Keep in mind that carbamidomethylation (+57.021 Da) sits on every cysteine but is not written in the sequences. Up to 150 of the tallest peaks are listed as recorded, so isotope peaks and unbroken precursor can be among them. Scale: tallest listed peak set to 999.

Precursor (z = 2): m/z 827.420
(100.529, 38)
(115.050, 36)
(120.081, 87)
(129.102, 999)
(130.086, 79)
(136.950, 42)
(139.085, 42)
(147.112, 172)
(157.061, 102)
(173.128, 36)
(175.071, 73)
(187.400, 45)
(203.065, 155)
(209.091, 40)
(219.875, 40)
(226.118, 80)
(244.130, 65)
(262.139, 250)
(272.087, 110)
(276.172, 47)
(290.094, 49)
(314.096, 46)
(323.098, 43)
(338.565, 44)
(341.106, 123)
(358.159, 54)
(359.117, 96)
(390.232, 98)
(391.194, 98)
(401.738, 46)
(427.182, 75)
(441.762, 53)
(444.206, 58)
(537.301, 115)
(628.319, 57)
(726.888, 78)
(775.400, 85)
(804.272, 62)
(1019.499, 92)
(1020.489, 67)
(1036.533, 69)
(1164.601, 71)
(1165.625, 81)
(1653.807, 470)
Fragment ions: 147.112 is y1 +K; 262.139 is y2 +D; 390.232 is y3 +K; 537.301 is y4 +F; 1036.533 is y8; 203.065 is b2 +SD; 290.094 is b3 +S; 129.102 is y1-H2O; 130.086 is y1-NH3; 244.130 is y2-H2O; 1019.499 is y8-NH3; 272.087 is b3-H2O; 359.117 is b4-H2O; 175.071 is a2; 391.194 is internal FKD; 120.081 is immonium F
Possible identities:
- SDSSLKQELEFKDK - 99%
Monoisotopic mass: 1652.8257 Da
Share of listed intensity explained: 56%
Source protein: MvaT DNA-binding domain-containing protein (PA2667, Q9I0H1)
Position in protein: 26-39
Residues the ladder does not order: S1-D2, S4-K6, Q7-E10

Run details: Source species: Pseudomonas aeruginosa PAO1. Sample details: strain: MPAO1 mvaU-His; material: purified MvaU-His protein (gel band). enzyme=trypsin. Measurements were performed with Q Exactive as the instrument.